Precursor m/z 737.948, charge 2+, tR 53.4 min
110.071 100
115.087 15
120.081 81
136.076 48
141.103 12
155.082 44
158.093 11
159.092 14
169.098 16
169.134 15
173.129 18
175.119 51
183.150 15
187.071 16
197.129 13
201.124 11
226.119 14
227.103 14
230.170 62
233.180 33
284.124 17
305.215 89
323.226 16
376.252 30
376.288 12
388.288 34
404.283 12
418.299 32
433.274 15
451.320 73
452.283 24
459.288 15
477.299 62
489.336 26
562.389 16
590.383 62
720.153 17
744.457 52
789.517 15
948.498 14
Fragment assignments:
451.320,y1
789.517,y4
452.283,b1
120.081,imm(F)
305.215,tag ion
Peptide: [TMTpro]-FFSPLQK[TMTpro] (about even, 60%); else anything else (about even, 40%)

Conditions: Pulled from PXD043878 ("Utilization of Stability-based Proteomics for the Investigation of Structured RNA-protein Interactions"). The specimen is from Homo sapiens. Conditions of this sample: strain: LNCaP; material: nuclear lysate. Digestion was done with trypsin. The mass spectrometer used was Orbitrap Exploris 480, with HCD as the fragmentation method.